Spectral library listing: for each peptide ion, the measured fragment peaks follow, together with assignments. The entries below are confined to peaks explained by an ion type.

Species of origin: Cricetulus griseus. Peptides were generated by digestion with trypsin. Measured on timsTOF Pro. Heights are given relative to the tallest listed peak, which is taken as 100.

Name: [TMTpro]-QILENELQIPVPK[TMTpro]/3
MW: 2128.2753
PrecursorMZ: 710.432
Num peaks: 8
433.272 17 b1
546.356 38 b2
548.369 100 y2
659.440 44 b3
744.492 39 y4
788.482 46 b4
902.522 19 b5
1031.570 62 b6
Confidence: confident

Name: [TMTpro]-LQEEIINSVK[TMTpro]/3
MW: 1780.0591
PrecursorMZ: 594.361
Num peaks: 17
102.056 7 immonium E
305.212 4 whole tag
390.302 6 a1
418.298 31 b1
451.319 35 y1
546.356 32 b2
550.387 16 y2
637.416 18 y3
647.404 16 a3
675.398 53 b3
734.440 6 y4-NH3
751.462 16 y4
776.445 25 a4
804.442 100 b4
847.522 3 y5-NH3
889.532 6 a5
917.525 21 b5
Confidence: confident

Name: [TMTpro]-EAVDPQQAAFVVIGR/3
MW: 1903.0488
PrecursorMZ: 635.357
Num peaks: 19
120.082 97 immonium F
158.093 16 y1-NH3
175.121 9 y1
215.114 6 y2-NH3
345.224 19 y3
434.258 15 b1
444.290 10 y4
477.298 6 a2
505.293 41 b2
543.357 8 y5
576.359 6 a3
604.364 21 b3
690.426 25 y6
719.386 100 b4
761.465 34 y7
832.502 36 y8
943.534 14 y9-NH3
960.563 30 y9
1071.589 7 y10-NH3
Confidence: confident